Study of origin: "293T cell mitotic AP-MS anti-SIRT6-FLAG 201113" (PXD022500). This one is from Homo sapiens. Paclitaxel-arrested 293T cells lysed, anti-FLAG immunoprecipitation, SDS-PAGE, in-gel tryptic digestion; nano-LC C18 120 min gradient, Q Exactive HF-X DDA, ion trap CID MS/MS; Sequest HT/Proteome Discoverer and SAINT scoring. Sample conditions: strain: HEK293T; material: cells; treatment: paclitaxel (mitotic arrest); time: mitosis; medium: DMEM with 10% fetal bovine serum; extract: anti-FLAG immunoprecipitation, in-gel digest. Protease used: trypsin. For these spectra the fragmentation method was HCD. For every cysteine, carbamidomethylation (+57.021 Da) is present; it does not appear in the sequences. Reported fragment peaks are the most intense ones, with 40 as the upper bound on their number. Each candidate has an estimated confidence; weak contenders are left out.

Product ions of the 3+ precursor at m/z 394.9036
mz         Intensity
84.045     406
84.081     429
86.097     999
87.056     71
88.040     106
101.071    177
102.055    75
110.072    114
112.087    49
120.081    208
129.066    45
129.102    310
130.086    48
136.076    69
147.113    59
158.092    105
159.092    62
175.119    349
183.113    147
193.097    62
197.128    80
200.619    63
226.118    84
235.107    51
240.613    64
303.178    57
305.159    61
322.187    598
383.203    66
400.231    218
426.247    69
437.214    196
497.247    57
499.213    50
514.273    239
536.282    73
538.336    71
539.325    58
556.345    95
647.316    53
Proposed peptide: KLVNTINPGAR (99%)
Monoisotopic mass: 1181.6881 Da | Explained intensity: 48% | Bonds covered: 5 of 10 | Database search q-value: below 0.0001 | From protein: Regulator of nonsense transcripts 1 (UPF1, Q92900) | Location: 929-939 | Protein's organism: Homo sapiens | Observed mass: 1181.689 Da | Residues the ladder does not order: K1-T5, G9-A10
Annotated peaks: y(1) = 175.12, y(3) = 303.18, y(4) = 400.23, y(4)²⁺ = 200.62, y(5) = 514.27, b(5) = 556.35, y(1)-NH3 = 158.09, y(4)-NH3 = 383.20, y(5)-NH3 = 497.25, b(5)-H2O = 538.34, int. PGA = 226.12, imm. K-NH3 = 84.08, imm. L/I = 86.10, imm. N = 87.06, imm. R-NH3 = 112.09